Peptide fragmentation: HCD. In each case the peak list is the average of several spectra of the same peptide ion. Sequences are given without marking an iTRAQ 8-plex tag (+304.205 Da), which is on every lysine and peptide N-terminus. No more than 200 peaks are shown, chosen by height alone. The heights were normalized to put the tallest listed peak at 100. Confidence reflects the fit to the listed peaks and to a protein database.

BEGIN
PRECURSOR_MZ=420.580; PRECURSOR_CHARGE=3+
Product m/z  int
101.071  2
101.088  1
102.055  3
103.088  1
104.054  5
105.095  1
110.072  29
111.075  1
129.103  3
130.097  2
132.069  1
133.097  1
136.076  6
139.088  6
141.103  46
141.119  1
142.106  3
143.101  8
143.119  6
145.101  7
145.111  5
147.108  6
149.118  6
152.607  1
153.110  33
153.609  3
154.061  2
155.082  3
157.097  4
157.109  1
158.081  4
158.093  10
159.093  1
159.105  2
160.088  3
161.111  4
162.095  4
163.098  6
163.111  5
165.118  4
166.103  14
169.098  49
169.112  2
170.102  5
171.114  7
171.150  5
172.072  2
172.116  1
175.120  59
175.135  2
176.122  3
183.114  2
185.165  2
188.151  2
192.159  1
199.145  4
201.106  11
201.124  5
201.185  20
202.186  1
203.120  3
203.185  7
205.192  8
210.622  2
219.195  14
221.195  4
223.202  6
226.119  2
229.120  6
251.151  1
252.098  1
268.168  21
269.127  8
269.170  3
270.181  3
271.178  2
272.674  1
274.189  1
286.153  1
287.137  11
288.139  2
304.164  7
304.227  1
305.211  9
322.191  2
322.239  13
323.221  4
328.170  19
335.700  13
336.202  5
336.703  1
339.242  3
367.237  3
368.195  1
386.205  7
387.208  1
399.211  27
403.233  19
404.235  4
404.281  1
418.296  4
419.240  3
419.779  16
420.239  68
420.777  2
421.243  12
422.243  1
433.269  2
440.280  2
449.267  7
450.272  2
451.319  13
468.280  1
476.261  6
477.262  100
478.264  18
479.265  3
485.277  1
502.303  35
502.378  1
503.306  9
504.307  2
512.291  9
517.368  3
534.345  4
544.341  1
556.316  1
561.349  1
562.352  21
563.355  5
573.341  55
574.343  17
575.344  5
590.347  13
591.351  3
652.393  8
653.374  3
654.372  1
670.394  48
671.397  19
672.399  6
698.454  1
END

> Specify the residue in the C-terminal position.
R (arginine).

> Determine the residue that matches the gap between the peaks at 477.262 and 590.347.
That is a gap of 113.085, so it matches leucine or isoleucine (L/I) (residue mass 113.084).

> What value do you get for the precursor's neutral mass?
A neutral mass of 1258.718 Da follows from (m/z − 1.00728) × 3.

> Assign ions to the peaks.
E immonium = 102.055; internal-PA-CO = 141.103; internal-PA-CO M+1 = 142.106; internal-GI-CO = 143.119; y1-H2O+ = 157.109; y1-NH3+ = 158.093; internal-PA = 169.098; internal-PA M+1 = 170.102; internal-GI = 171.114; internal-VV-CO = 171.150; internal-GI M+1 = 172.116; y1+ = 175.120; y1+ M+1 = 176.122; internal-VV = 199.145; internal-VE-CO = 201.124; internal-VE = 229.120; internal-GIP = 268.168; internal-GIP M+1 = 269.170; internal-AVV = 270.181; y2-H2O+ = 286.153; y2-NH3+ = 287.137; y2-NH3+ M+1 = 288.139; y2+ = 304.164; whole tag = 305.211; y6++ = 335.700; y6++ M+1 = 336.202; y6++ M+2 = 336.703; internal-PAVV = 367.237; y3-NH3+ = 386.205; y3-NH3+ M+1 = 387.208; y3+ = 403.233; y3+ M+1 = 404.235; a2+ = 449.267; a2+ M+1 = 450.272; b2+ = 477.262; b2+ M+1 = 478.264; b2+ M+2 = 479.265; y4-NH3+ = 485.277; y4+ = 502.303; y4+ M+1 = 503.306; y4+ M+2 = 504.307; y5-NH3+ = 556.316; a3+ = 562.352; a3+ M+1 = 563.355; y5+ = 573.341; y5+ M+1 = 574.343; y5+ M+2 = 575.344; b3+ = 590.347; b3+ M+1 = 591.351; y6+ = 670.394; y6+ M+1 = 671.397; y6+ M+2 = 672.399

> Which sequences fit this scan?
1. DGIPAVVER	0.99

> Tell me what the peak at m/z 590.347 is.
m/z: 590.347 | Ion: b3+ | Description: the first 3 residues (DGI), charge 1+

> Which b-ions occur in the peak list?
b2 and b3.

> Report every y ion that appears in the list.
y1, y2, y3, y4, y5 and y6.

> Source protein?
Large ribosomal subunit protein uL2 (rplB, P60422), residues 72 to 80.